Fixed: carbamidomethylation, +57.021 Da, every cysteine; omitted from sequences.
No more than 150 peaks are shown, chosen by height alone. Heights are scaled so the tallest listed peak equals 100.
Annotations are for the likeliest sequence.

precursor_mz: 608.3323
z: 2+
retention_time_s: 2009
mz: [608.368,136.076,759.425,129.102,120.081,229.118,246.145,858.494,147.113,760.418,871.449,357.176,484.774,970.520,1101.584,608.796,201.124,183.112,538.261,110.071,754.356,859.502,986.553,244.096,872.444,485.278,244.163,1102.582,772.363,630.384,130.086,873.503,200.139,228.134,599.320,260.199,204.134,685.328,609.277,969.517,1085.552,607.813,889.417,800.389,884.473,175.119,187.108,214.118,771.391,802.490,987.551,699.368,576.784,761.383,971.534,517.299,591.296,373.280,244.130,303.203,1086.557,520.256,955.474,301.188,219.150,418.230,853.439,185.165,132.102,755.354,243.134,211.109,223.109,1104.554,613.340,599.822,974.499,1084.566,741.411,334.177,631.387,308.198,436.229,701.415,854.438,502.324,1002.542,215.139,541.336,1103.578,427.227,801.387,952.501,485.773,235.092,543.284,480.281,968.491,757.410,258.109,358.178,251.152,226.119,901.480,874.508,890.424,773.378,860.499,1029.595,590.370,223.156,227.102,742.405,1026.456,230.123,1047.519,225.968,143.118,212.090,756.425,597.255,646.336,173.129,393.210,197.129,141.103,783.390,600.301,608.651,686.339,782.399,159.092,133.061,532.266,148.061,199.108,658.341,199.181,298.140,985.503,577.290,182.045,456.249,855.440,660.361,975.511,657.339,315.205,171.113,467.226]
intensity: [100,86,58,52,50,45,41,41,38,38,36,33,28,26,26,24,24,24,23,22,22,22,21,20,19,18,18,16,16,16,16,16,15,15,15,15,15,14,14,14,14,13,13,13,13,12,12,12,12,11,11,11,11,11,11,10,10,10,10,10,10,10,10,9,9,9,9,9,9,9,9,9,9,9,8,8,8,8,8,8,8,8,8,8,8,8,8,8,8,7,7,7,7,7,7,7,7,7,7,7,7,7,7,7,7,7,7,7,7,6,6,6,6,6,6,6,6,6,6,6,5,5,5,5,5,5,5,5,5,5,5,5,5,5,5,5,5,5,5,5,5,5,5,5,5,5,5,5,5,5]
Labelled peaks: 759.425 is y7 | 229.118 is y2-NH3 | 246.145 is y2 | 871.449 is b8 | 970.520 is b9 | 228.134 is y2-H2O | 599.320 is p-H2O++ | 214.118 is b2 | 699.368 is b6 | 517.299 is y5 | 853.439 is b8-H2O | 132.102 is y1 | 599.822 is p-H2O++ iso1 | 1084.566 is b10 | 741.411 is y7-H2O | 436.229 is b8++ | 854.438 is b8-H2O iso1 | 1002.542 is y9 | 427.227 is b8-H2O++ | 952.501 is b9-H2O | 742.405 is y7-NH3 | 230.123 is y2-NH3 iso1 | 646.336 is y6 | 783.390 is b7-NH3 | 782.399 is b7-H2O | 855.440 is b8-H2O iso2
Sequence: VNDKLETAVNL
How sure: high, 99%
Molecular formula: C52H90N14O19
Precursor mass error: -0.5 ppm
Intensity explained: 19%
Backbone bonds with an ion: 7 of 10
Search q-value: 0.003
Specificity: one end was not made by the enzyme
Order not shown by the fragments: V1-N2, D3-K4, T7-A8

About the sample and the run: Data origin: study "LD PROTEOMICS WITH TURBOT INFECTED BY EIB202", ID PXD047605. Sample: Scophthalmus maximus. Turbot were injected intraperitoneally with PBS, live Edwardsiella piscicida EIB202, or inactivated EIB202 to test how immune stimulation changes the liver lipid droplet proteome. Liver lipid droplets were isolated 48 hours after injection and analysed by label-free quantitative proteomics. Conditions of this sample: material: liver lipid droplets; time: 48 hours post-injection; treatment: PBS injection (control). Proteins were subjected to digestion with trypsin. The spectra come from Q Exactive HF, and fragmentation was by HCD.